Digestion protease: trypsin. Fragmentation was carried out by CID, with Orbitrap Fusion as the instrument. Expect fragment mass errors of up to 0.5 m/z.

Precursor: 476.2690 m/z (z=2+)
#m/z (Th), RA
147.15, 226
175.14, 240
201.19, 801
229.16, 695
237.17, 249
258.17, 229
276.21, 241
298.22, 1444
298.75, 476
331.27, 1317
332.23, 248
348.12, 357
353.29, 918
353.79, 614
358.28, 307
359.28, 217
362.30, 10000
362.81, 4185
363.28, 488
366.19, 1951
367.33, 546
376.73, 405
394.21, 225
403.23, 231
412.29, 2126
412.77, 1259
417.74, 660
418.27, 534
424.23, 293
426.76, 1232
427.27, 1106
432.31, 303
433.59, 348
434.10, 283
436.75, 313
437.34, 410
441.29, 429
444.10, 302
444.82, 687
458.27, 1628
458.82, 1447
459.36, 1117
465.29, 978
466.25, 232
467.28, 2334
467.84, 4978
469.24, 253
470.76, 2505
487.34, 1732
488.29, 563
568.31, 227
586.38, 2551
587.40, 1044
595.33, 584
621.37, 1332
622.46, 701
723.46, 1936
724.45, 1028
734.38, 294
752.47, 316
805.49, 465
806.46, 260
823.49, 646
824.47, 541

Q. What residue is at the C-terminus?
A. Lysine, written K.

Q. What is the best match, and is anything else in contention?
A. VEHVRPSK (confident, 99%)

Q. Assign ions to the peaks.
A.
mz,ion
147.15,y1
331.27,y3
487.34,y4
586.38,y5
723.46,y6
362.30,y6^2+
426.76,y7^2+
229.16,b2
366.19,b3
465.29,b4
621.37,b5
805.49,b7
469.24,y4-H2O
568.31,y5-H2O
353.29,y6-H2O^2+
348.12,b3-H2O
201.19,a2
467.28,parent-H2O^2+
367.33,b3 isotope
466.25,b4 isotope
488.29,y4 isotope
587.40,y5 isotope
622.46,b5 isotope
724.45,y6 isotope
806.46,b7 isotope

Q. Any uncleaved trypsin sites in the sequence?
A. It has none.

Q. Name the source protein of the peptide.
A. 60S ribosomal protein L21 (AB1Y20_018162, A0AB34JQV8), residues 110 to 117.

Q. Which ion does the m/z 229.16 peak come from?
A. The peak at m/z 229.16 is assigned to b2, which represents the first 2 residues (VE), charge 1+.